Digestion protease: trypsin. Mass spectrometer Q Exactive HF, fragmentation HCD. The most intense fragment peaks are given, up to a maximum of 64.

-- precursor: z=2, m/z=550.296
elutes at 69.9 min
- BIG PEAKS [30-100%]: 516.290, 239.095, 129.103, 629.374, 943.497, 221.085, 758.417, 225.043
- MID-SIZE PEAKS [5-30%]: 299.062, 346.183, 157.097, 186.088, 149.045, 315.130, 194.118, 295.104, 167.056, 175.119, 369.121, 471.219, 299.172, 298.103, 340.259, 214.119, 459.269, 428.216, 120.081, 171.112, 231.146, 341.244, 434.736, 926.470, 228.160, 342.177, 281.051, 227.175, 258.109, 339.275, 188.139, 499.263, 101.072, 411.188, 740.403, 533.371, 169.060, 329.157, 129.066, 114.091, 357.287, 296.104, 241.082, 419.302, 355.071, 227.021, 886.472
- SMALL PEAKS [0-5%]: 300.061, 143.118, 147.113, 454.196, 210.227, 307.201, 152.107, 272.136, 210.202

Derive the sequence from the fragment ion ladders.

The precursor ion at m/z 550.296 carries charge 2+, so its neutral mass is 1098.577 Da.

The y ions, taken from the C-terminus, build up from water plus a proton (19.018):
y1 175.119: +156.101 = R
y3 346.183: +171.064 = tentatively G + N, order unknown
y4 459.269: +113.086 = L/I
y5 516.290: +57.021 = G
y6 629.374: +113.084 = L/I
y7 758.417: +129.043 = E
y8 886.472: +128.055 = Q
y9 943.497: +57.025 = G
Step from the final y ion to the whole peptide (MH+): 156.09 = tentatively R, or G + V, order unknown

The b-ion series, read from the N-terminus, with a start of 1.007 (one proton):
b? 157.097: +156.090 = tentatively R, or G + V, order unknown
b? 214.119: +57.022 = G
b? 342.177: +128.058 = Q
b? 471.219: +129.042 = E

Result: <156.090>GQELGL<171.064>R, incomplete where a mass is shown. Read L as L or I.

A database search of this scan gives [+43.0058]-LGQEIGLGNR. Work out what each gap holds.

- [+43.0058]-L: calculated 156.090, observed 156.090
- GN: calculated 171.064, observed 171.064
The peptide's calculated mass is 1098.578 Da.

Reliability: 90%
Explained peaks:
Imm-Q 101.072
a1 129.103
internal-IG-CO 143.118
b1 157.097
internal-IG 171.112
y1 175.119
internal-GQ 186.088
b2 214.119
internal-QE 258.109
y2-NH3 272.136
internal-GQE 315.130
y3-NH3 329.157
b3 342.177
y3 346.183
internal-GQEI 428.216
y8-H2O^2 434.736
b4-NH3 454.196
y4 459.269
b4 471.219
y5-NH3 499.263
y5 516.290
y6 629.374
y7-H2O 740.403
y7 758.417
y8 886.472
y9-NH3 926.470
y9 943.497